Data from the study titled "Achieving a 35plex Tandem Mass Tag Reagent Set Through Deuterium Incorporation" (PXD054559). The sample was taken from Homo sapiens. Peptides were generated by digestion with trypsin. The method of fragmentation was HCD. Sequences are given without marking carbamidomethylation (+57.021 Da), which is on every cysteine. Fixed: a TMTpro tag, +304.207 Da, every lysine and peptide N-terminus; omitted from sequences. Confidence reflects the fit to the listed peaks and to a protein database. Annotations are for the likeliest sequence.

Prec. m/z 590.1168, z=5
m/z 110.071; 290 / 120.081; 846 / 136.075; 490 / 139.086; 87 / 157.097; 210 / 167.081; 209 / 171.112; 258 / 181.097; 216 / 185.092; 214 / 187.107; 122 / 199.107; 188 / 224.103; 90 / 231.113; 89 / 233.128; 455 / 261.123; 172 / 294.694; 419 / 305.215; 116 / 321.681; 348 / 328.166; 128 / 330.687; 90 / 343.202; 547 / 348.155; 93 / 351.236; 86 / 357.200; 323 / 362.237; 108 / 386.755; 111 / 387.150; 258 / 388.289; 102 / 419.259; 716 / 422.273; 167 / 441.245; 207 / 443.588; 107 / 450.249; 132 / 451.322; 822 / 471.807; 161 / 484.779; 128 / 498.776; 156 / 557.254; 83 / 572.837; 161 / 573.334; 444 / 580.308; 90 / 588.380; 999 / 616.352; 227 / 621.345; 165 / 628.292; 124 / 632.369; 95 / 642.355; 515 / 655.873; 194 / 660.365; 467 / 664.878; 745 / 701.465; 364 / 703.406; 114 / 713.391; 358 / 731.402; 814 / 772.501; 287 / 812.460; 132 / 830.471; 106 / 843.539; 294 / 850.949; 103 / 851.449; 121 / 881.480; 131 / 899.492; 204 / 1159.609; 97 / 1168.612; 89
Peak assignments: none made
Candidates: no confident match